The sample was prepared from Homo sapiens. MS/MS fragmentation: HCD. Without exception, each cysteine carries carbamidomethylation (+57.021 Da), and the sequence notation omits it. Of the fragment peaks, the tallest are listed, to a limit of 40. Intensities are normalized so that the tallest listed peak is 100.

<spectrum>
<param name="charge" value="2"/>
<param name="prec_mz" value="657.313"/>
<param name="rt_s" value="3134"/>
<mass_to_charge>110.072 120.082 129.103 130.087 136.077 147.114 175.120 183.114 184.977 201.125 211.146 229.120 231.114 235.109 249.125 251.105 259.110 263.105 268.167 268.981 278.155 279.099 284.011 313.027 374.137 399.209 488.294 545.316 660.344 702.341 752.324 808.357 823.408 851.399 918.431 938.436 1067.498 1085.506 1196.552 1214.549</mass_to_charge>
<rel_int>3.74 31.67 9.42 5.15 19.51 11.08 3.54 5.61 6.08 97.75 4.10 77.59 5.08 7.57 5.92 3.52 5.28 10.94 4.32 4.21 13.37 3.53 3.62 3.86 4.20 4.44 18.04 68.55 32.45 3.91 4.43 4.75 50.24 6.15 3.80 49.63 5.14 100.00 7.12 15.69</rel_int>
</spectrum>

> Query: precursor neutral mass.
The calculation (m/z − 1.00728) × 2 returns 1312.611 Da.

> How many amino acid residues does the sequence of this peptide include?
The peptide has 11 residues.

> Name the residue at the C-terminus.
Lysine, K.

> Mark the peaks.
- y1 +K, 147.114
- y2 +M, 278.155
- y4 +PL, 488.294
- y5 +G, 545.316
- y6 +D, 660.344
- y7 +Y, 823.408
- y8 +D, 938.436
- y9 +F, 1085.506
- y10 +E, 1214.549
- b2 +VE, 229.120
- y1-H2O, 129.103
- y1-NH3, 130.087
- y9-H2O, 1067.498
- a2, 201.125
- int. PL, 211.146
- int. FD-CO, 235.109
- int. DY-CO, 251.105
- int. FD, 263.105
- int. GPL, 268.167
- int. DY, 279.099
- int. GPLM, 399.209
- immonium F, 120.082
- immonium Y, 136.077

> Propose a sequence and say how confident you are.
VEFDYDGPLMK (confidence 0.99)

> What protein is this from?
4-aminobutyrate aminotransferase, mitochondrial (ABAT, P80404), residues 37 to 47.

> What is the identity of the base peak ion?
m/z 1085.506 is identified as y9, representing the last 9 residues (FDYDGPLMK), charge 1+.

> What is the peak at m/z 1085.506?
mz=1085.506; ion=y9; description=the last 9 residues (FDYDGPLMK), charge 1+

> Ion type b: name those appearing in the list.
b2.